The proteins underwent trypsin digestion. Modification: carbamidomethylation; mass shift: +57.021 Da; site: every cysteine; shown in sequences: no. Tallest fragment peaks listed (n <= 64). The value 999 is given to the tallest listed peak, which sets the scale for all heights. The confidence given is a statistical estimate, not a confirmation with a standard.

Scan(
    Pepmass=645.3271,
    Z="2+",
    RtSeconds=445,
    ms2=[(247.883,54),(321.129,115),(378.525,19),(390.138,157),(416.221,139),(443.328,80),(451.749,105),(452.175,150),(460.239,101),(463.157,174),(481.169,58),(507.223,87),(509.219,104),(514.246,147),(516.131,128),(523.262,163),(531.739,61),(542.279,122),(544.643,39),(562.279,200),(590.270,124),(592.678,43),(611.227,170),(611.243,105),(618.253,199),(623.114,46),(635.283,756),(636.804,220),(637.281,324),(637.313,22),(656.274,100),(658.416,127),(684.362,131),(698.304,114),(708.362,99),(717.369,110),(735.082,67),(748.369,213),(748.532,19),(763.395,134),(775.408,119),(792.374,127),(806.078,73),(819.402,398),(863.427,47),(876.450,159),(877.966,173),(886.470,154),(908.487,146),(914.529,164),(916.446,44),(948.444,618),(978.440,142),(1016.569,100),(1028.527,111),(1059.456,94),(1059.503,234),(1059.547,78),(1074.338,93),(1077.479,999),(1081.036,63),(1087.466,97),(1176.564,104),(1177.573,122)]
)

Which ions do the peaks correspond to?
mz,ion
507.223,y4
635.283,y5 +Q
748.369,y6 +I
819.402,y7 +A
948.444,y8 +E
1077.479,y9 +E
1176.564,y10 +V
542.279,b5
618.253,y5-NH3
636.804,precursor-NH3^2
1177.573,y10+i

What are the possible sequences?
LVEEAIQCAEK [0.99]

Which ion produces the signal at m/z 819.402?
m/z 819.402, ion y7, the last 7 residues (AIQCAEK), charge 1+.

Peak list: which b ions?
b5.